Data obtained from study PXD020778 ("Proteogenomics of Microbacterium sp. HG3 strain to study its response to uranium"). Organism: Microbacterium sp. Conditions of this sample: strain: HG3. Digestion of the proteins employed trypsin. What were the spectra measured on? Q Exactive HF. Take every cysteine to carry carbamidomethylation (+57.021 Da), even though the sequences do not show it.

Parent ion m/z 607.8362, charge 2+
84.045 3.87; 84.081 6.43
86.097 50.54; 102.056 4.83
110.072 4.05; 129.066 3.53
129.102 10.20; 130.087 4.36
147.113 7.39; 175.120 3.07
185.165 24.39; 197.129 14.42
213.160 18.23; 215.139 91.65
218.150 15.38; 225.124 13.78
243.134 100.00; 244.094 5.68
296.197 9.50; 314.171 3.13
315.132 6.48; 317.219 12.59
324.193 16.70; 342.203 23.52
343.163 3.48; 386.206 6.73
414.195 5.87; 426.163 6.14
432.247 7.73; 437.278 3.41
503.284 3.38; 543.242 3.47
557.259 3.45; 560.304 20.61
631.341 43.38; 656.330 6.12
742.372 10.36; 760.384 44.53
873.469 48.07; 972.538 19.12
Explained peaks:
147.11: y1 +K
218.15: y2 +A
317.22: y3 +V
432.25: y4 +D
503.28: y5 +A
560.30: y6 +G
631.34: y7 +A
760.38: y8 +E
873.47: y9 +L
972.54: y10 +V
243.13: b2 +EL
342.20: b3 +V
129.10: y1-H2O
130.09: y1-NH3
742.37: y8-H2O
225.12: b2-H2O
324.19: b3-H2O
437.28: b4-H2O
102.06: a1
215.14: a2
129.07: int(AG)
185.17: int(LV-CO)
213.16: int(LV)
244.09: int(GAD)
314.17: int(LEA)
315.13: int(AGAD)
343.16: int(GADV)
84.05: immonium E-H2O
84.08: immonium K-NH3
86.10: immonium L/I
Call: ELVLEAGADVAK
Confidence: 99%
Formula: C53H91N13O19
Theoretical neutral mass: 1213.6554 Da
Bonds covered: 10 of 11
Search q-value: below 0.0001
Observed mass: 1213.658 Da
Order not shown by the fragments: E1-L2